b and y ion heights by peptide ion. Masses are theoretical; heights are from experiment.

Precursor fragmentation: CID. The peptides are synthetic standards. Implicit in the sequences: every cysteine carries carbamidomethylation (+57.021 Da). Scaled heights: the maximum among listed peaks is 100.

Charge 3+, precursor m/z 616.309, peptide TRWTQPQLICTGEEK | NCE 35
203.103 1 y3(2+)
258.156 5 b2
276.155 4 y2
282.137 1 y5(2+)
337.174 4 b5(2+)
362.153 4 y6(2+)
385.701 2 b6(2+)
405.198 4 y3
418.695 11 y7(2+)
444.235 3 b3
449.730 23 b7(2+)
462.219 9 y4
475.237 7 y8(2+)
506.272 58 b8(2+)
539.266 2 y9(2+)
545.283 9 b4
562.814 33 b9(2+)
563.267 46 y5
587.792 100 y10(2+)
642.830 13 b10(2+)
651.822 2 y11(2+)
673.342 53 b5
693.353 10 b11(2+)
702.345 4 y12(2+)
721.864 5 b12(2+)
723.298 37 y6
770.394 1 b6
786.385 12 b13(2+)
795.385 4 y13(2+)
836.382 32 y7
850.907 11 b14(2+)
873.436 3 y14(2+)
898.453 9 b7
949.466 16 y8
1011.537 7 b8
1077.525 1 y9
1124.621 2 b9
1174.577 4 y10
1284.652 1 b10

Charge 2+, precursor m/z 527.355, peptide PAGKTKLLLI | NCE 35
169.097 2 b2
226.119 1 b3
228.134 1 b5(2+)
245.186 6 y2
292.182 1 b6(2+)
300.228 1 y5(2+)
348.724 1 b7(2+)
354.214 3 b4
358.270 1 y3
405.266 8 b8(2+)
443.310 3 y8(2+)
455.261 1 b5
461.808 100 b9(2+)
471.354 4 y4
478.829 7 y9(2+)
583.356 3 b6
599.449 2 y5
696.440 4 b7
700.497 6 y6
809.524 11 b8
828.592 1 y7
885.613 7 y8
922.608 2 b9
956.650 2 y9

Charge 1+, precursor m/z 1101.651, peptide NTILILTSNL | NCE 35
329.182 4 b3
333.177 1 y3
434.225 1 y4
442.266 22 b4
547.309 21 y5
555.350 47 b5
660.393 18 y6
668.434 84 b6
769.482 100 b7
773.477 18 y7
856.514 42 b8
886.561 7 y8
970.557 83 b9
987.608 2 y9

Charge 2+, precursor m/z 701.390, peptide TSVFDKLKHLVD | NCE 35
233.113 1 y2
288.155 2 b3
346.197 1 y3
362.721 1 y6(2+)
396.219 1 b7(2+)
426.769 1 y7(2+)
435.224 1 b4
460.266 1 b8(2+)
483.256 17 y4
484.282 3 y8(2+)
528.795 3 b9(2+)
550.251 7 b5
557.816 7 y9(2+)
585.338 41 b10(2+)
607.351 11 y10(2+)
611.351 8 y5
634.872 100 b11(2+)
650.867 3 y11(2+)
678.346 8 b6
724.435 4 y6
791.430 13 b7
852.530 10 y7
919.525 14 b8
967.557 6 y8
1056.584 1 b9
1114.625 6 y9
1169.668 2 b10
1213.694 1 y10
1268.736 1 b11

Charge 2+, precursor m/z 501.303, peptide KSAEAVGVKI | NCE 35
216.134 2 b2
244.129 1 b5(2+)
258.181 1 y5(2+)
260.197 25 y2
287.171 1 b3
322.174 1 b7(2+)
358.221 1 y7(2+)
359.265 3 y3
393.740 1 y8(2+)
416.214 18 b4
416.287 18 y4
435.756 9 b9(2+)
437.256 1 y9(2+)
487.251 6 b5
515.355 6 y5
586.320 26 b6
586.392 26 y6
643.341 7 b7
715.435 5 y7
742.409 100 b8
786.472 14 y8
870.504 14 b9
873.504 57 y9